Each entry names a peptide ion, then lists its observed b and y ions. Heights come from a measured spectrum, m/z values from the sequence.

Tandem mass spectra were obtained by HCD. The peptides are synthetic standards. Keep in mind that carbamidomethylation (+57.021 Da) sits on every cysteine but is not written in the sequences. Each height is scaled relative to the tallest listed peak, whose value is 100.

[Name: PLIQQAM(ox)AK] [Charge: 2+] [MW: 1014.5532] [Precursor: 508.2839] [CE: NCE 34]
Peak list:
147.113 Th / 16 <y1>
211.144 Th / 100 <b2>
218.150 Th / 14 <y2>
324.228 Th / 11 <b3>
365.185 Th / 11 <y3>
403.215 Th / 3 <y7++>
436.222 Th / 19 <y4>
452.287 Th / 5 <b4>
564.281 Th / 24 <y5>
692.340 Th / 34 <y6>
805.424 Th / 61 <y7>
918.508 Th / 27 <y8>

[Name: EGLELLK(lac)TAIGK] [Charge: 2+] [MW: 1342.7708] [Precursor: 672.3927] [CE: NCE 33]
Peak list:
147.113 Th / 27 <y1>
187.071 Th / 56 <b2>
204.134 Th / 85 <y2>
300.155 Th / 31 <b3>
317.218 Th / 40 <y3>
345.213 Th / 2 <y6++>
388.255 Th / 36 <y4>
401.755 Th / 6 <y7++>
429.198 Th / 15 <b4>
458.297 Th / 12 <y8++>
489.303 Th / 63 <y5>
514.287 Th / 7 <b9++>
542.282 Th / 7 <b5>
655.366 Th / 3 <b6>
689.419 Th / 91 <y6>
802.503 Th / 100 <y7>
915.587 Th / 70 <y8>
1044.630 Th / 44 <y9>
1157.714 Th / 3 <y10>

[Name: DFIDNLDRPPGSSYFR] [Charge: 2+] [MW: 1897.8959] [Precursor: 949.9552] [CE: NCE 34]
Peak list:
175.119 Th / 42 <y1>
263.103 Th / 16 <b2>
322.187 Th / 3 <y2>
376.187 Th / 6 <b3>
455.725 Th / 7 <y8++>
533.775 Th / 100 <y9++>
605.257 Th / 3 <b5>
647.831 Th / 4 <y11++>
704.852 Th / 77 <y12++>
718.341 Th / 3 <b6>
813.389 Th / 10 <y7>
892.442 Th / 69 <y15++>
910.442 Th / 74 <y8>
989.469 Th / 23 <b8>
1086.521 Th / 6 <b9>
1414.660 Th / 3 <b13>
1577.723 Th / 8 <b14>
1724.792 Th / 6 <b15>

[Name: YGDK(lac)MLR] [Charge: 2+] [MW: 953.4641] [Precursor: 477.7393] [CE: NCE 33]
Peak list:
175.119 Th / 20 <y1>
221.092 Th / 8 <b2>
288.203 Th / 10 <y2>
310.183 Th / 2 <y4++>
336.119 Th / 3 <b3>
367.697 Th / 1 <y5++>
396.208 Th / 4 <y6++>
419.243 Th / 18 <y3>
536.235 Th / 1 <b4>
619.360 Th / 34 <y4>
667.276 Th / 1 <b5>
734.387 Th / 28 <y5>
791.408 Th / 100 <y6>

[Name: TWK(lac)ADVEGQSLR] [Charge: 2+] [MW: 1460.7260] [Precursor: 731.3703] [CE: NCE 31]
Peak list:
175.119 Th / 65 <y1>
288.134 Th / 48 <b2>
288.203 Th / 8 <y2>
345.182 Th / 3 <y6++>
488.250 Th / 19 <b3>
503.294 Th / 10 <y4>
559.287 Th / 8 <b4>
560.315 Th / 26 <y5>
587.807 Th / 8 <y10++>
674.314 Th / 42 <b5>
773.383 Th / 10 <b6>
788.426 Th / 28 <y7>
903.453 Th / 40 <y8>
974.490 Th / 100 <y9>
1174.537 Th / 3 <b10>
1174.606 Th / 72 <y10>

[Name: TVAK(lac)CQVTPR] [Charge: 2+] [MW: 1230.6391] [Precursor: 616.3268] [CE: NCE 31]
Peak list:
175.119 Th / 37 <y1>
201.123 Th / 83 <b2>
272.172 Th / 100 <y2>
373.219 Th / 56 <y3>
472.288 Th / 24 <y4>
480.745 Th / 3 <b8++>
600.346 Th / 31 <y5>
760.377 Th / 1 <y6>

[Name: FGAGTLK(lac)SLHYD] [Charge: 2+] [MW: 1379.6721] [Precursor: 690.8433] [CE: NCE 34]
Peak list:
205.097 Th / 100 <b2>
276.134 Th / 19 <b3>
297.108 Th / 16 <y2>
333.156 Th / 6 <b4>
434.167 Th / 68 <y3>
434.203 Th / 4 <b5>
474.245 Th / 3 <y7++>
547.251 Th / 14 <y4>
634.283 Th / 47 <y5>
747.404 Th / 2 <b7>
834.399 Th / 64 <y6>
947.483 Th / 30 <y7>
1048.531 Th / 16 <y8>
1084.579 Th / 3 <b10>
1105.552 Th / 30 <y9>
1176.589 Th / 12 <y10>
1233.611 Th / 16 <y11>

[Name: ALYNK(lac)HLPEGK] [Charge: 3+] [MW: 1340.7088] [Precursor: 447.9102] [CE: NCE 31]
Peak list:
147.113 Th / 46 <y1>
185.128 Th / 42 <b2>
204.134 Th / 48 <y2>
215.618 Th / 3 <y4++>
331.679 Th / 1 <b5++>
340.690 Th / 5 <y6++>
400.208 Th / 21 <b6++>
430.230 Th / 100 <y4>
440.748 Th / 14 <y7++>
462.235 Th / 1 <b4>
497.769 Th / 8 <y8++>
543.314 Th / 12 <y5>
579.301 Th / 63 <y9++>
635.843 Th / 20 <y10++>
662.351 Th / 3 <b5>
680.373 Th / 39 <y6>
799.410 Th / 16 <b6>
880.489 Th / 10 <y7>
994.532 Th / 4 <y8>